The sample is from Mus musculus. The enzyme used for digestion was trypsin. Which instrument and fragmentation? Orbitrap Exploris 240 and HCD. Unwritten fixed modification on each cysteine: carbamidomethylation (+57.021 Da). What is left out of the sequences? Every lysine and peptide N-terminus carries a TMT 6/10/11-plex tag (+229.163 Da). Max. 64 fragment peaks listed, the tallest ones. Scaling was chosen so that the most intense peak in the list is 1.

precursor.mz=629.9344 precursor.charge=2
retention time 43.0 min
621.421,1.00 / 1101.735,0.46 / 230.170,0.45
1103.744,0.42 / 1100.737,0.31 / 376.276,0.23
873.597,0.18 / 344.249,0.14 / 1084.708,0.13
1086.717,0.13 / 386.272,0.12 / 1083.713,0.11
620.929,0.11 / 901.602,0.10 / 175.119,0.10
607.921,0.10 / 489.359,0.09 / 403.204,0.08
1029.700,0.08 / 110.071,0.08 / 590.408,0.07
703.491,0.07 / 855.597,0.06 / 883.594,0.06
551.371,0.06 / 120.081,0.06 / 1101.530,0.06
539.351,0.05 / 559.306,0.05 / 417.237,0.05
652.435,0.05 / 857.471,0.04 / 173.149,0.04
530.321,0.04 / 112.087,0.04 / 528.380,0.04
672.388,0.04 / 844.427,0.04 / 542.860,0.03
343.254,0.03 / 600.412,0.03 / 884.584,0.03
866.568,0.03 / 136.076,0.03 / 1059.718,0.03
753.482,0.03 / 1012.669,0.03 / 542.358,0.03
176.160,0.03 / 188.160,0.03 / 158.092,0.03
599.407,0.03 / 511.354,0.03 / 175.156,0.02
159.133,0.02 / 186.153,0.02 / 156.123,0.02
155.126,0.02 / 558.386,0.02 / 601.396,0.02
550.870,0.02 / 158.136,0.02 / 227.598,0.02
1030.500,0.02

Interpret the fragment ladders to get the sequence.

From precursor m/z 629.9344 and charge 2+, the neutral mass comes to 1257.854 Da.

y-ion series, C-terminus onward, starting at 19.018 (water plus a proton):
y1 376.276: +357.258 = K(+229.16)
y2 489.359: +113.083 = L/I
y3 590.408: +101.049 = T
y4 703.491: +113.083 = L/I
y6 873.597: +170.106 = a gap, perhaps A + V, or G + L/I
Gap from the last y ion to MH+: 385.26 = R with the terminal +229.16

Reading the b ions from the N-terminus, with a proton (1.007) as the start:
b1 386.272: +385.265 = R with the terminal +229.16
b? 883.594: +497.322 = a gap, left open
From the end of the b ladder to the whole peptide (MH+, less water): 357.26 = K(+229.16)

What the steps support is R{170.106}LTLK; they leave the rest open. Any L could be I.

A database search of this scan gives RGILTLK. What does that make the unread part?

170.106: GI, 170.106 by calculation
Calculated mass 1257.854 Da; observed 1257.854 Da.

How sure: 0.99
Fragment assignments:
376.276  y1+
489.359  y2+
590.408  y3+
703.491  y4+
873.597  y6+
386.272  b1+
883.594  b6+
539.351  b3-NH3+
652.435  b4-NH3+
753.482  b5-NH3+
866.568  b6-NH3+
528.380  a3+
855.597  a6+
620.929  precursor-H2O++
621.421  precursor-NH3++
112.087  R-NH3 immonium
230.170  whole tag